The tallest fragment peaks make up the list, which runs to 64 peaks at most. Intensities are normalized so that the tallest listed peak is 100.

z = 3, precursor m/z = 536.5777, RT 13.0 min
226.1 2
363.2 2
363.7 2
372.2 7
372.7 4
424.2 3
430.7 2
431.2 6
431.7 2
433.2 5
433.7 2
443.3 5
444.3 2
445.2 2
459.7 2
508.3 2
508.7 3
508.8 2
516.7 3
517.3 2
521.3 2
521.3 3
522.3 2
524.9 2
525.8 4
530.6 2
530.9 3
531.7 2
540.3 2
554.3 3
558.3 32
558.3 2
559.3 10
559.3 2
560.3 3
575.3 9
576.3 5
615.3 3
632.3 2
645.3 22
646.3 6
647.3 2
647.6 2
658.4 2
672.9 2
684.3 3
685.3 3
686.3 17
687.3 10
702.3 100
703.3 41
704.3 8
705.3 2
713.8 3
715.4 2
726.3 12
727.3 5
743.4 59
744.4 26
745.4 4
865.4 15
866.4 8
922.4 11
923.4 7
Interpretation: SR(+28.03)GGGDQGYGSGRYY
Probability: 0.80
Competing matches: another sequence or form (confidence 0.20)
Ion assignments:
y_5: 645.3
y_6: 702.3
y_7: 865.4
y_7++: 433.2
y_8: 922.4
b_5: 443.3
b_7: 686.3
b_8: 743.4
b_8++: 372.2
b_12++: 554.3
b_14++: 713.8
y_6-H2O: 684.3
y_6-NH3: 685.3
b_8-NH3: 726.3
y_4 or b_6: 558.3
y_5 iso1: 646.3
b_7 iso1: 687.3
y_6 iso1: 703.3
b_8-NH3 iso1: 727.3
b_8 iso1: 744.4
y_7 iso1: 866.4
y_8 iso1: 923.4

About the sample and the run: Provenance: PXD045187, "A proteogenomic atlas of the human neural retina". The sample was taken from Homo sapiens. The sample: material: neural retina; clinical group: healthy (no visual impairment). Proteolysis: chymotrypsin. Acquisition instrument: timsTOF Pro 2. Fragment masses are of low resolution, good to about 0.5 m/z.